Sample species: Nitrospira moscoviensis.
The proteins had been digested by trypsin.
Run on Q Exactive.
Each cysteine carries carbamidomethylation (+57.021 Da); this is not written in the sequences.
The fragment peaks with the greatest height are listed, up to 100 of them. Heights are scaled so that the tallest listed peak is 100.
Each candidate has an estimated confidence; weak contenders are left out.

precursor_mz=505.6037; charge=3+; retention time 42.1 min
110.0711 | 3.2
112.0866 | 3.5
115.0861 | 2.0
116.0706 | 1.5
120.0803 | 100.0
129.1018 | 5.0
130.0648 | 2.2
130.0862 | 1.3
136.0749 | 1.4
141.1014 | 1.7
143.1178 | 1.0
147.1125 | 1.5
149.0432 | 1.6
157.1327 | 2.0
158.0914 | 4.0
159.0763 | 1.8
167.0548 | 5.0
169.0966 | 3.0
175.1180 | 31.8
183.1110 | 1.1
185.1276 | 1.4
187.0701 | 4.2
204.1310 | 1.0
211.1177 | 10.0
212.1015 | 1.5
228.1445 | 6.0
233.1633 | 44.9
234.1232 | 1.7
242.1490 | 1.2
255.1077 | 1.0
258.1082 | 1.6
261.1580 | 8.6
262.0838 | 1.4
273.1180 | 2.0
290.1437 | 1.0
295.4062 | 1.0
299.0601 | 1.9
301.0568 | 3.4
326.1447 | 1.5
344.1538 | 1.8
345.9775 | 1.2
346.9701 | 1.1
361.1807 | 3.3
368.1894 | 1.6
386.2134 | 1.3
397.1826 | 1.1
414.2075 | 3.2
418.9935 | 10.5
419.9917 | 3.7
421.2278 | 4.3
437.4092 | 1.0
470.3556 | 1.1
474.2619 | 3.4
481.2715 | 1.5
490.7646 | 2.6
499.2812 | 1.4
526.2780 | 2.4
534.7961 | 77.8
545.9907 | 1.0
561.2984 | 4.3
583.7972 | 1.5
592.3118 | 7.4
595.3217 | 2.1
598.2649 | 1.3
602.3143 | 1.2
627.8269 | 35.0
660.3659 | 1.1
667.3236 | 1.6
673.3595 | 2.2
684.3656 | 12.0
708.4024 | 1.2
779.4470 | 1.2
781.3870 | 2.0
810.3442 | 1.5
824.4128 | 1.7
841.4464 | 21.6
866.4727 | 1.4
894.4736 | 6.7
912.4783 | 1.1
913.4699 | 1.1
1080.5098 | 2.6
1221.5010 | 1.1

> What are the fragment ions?
R-NH3 immonium = 112.0866 | F immonium = 120.0803 | internal PA-CO = 141.1014 | internal LA-CO = 157.1327 | y1-NH3 = 158.0914 | internal AD-CO = 159.0763 | internal PA = 169.0966 | y1 = 175.1180 | internal LA = 185.1276 | internal AD = 187.0701 | internal AR = 228.1445 | a2 = 233.1633 | internal QI = 242.1490 | internal ADA = 258.1082 | b2 = 261.1580 | y2-NH3 = 273.1180 | y2 = 290.1437 | y3-NH3 = 344.1538 | y3 = 361.1807 | internal PAAQ = 368.1894 | internal ADAR = 414.2075 | y8²⁺ = 421.2278 | y4 = 474.2619 | internal PAAQI = 481.2715 | y9-NH3²⁺ = 490.7646 | y9²⁺ = 499.2812 | y10-NH3²⁺ = 526.2780 | y10²⁺ = 534.7961 | y11-NH3²⁺ = 583.7972 | y11²⁺ = 592.3118 | y12²⁺ = 627.8269 | y6 = 673.3595 | y13²⁺ = 684.3656 | y8-NH3 = 824.4128 | y8 = 841.4464

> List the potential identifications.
{"FLADARPAAQIADR": "99%"}

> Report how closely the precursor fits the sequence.
Since the calculated m/z is 505.6073, the error works out to -7.2 ppm.